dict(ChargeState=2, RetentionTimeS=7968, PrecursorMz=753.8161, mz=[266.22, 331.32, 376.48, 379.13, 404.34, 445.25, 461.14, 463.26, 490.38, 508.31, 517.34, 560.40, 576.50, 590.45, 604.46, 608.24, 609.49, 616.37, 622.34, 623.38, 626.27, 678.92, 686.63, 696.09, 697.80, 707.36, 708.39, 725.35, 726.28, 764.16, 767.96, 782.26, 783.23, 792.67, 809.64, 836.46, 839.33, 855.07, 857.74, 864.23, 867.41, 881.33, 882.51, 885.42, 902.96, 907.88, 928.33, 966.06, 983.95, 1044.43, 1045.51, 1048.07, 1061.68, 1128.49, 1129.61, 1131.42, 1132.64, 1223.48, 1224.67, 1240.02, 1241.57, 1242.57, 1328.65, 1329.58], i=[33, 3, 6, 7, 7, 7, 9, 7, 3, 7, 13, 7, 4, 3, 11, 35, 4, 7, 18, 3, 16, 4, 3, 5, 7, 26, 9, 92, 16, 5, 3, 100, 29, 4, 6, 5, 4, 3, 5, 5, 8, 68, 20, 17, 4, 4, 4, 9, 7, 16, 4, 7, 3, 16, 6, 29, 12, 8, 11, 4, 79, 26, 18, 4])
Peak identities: 266.22 is y2 +SC(cam); 379.13 is y3 +I; 508.31 is y4 +E; 622.34 is y5 +N; 782.26 is y6 +C(cam); 881.33 is y7 +V; 1044.43 is y8 +Y; 1131.42 is y9 +S; 463.26 is b4; 626.27 is b5 +Y; 725.35 is b6 +V; 885.42 is b7 +C(cam); 1128.49 is b9 +NE; 1241.57 is b10 +I; 1328.65 is b11 +S; 445.25 is b4-H2O; 608.24 is b5-H2O; 707.36 is b6-H2O; 867.41 is b7-H2O; 1223.48 is b10-H2O; 1224.67 is b10-NH3; 623.38 is y5 M+1; 708.39 is b6-H2O M+1; 726.28 is b6 M+1; 783.23 is y6 M+1; 882.51 is y7 M+1; 1045.51 is y8 M+1; 1129.61 is b9 M+1; 1242.57 is b10 M+1; 1329.58 is b11 M+1
Assignment: DLFSYVC(cam)NEISC(cam)
Reliability: confident
Modified residues: carbamidomethylation on C7 and carbamidomethylation on C12
Monoisotopic mass: 1505.6167 Da
Error: +0.7 ppm
Intensity explained: 80%
Bonds covered: 9 of 11
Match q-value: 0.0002
Protein: 1,3-beta-glucanosyltransferase gas1 (gas1, Q9P378)
Neutral mass: 1505.618 Da
Order taken from the database: D1-F3

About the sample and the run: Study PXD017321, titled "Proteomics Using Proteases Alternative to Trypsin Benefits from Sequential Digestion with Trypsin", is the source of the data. Species sampled: Schizosaccharomyces pombe OY26. Experimental condition: strain: oy26; material: whole cell lysate; extract: in-gel digest with AspN. The proteins had been digested by Asp-N. Note that the data were acquired on LTQ Orbitrap Elite with CID fragmentation. MS2 resolution: low (0.5 m/z tolerance).